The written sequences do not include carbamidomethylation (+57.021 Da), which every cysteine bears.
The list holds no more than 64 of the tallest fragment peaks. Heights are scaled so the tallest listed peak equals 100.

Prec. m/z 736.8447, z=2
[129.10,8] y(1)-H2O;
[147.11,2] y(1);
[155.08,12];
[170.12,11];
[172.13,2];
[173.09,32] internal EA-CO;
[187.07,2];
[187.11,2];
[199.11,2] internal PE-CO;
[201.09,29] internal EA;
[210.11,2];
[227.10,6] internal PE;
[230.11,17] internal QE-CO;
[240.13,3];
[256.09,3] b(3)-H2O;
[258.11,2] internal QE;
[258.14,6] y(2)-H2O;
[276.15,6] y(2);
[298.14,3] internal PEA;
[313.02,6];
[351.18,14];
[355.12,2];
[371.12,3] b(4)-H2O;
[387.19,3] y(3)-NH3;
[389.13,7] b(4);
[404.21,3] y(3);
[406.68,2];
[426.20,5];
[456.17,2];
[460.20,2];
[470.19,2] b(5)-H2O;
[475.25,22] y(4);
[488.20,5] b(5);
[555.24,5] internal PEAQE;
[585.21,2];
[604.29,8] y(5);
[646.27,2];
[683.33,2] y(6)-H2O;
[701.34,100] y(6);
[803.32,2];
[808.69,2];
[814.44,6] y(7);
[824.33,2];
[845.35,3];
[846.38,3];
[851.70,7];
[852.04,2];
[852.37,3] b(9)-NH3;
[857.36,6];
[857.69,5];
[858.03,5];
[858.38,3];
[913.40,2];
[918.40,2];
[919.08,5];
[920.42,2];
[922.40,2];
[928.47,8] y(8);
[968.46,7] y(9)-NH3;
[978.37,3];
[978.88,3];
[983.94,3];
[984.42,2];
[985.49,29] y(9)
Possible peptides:
* GSEDVGNLPEAQEK, confident
Modified residues: none
Chemical formula: C60H97N17O26
Precursor error: -2.9 ppm
Taxon: Homo sapiens
Measured neutral mass: 1471.675 Da
Stretches of unproven order: G1-D4

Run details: Sample source (organism): Homo sapiens. Fragmentation | HCD.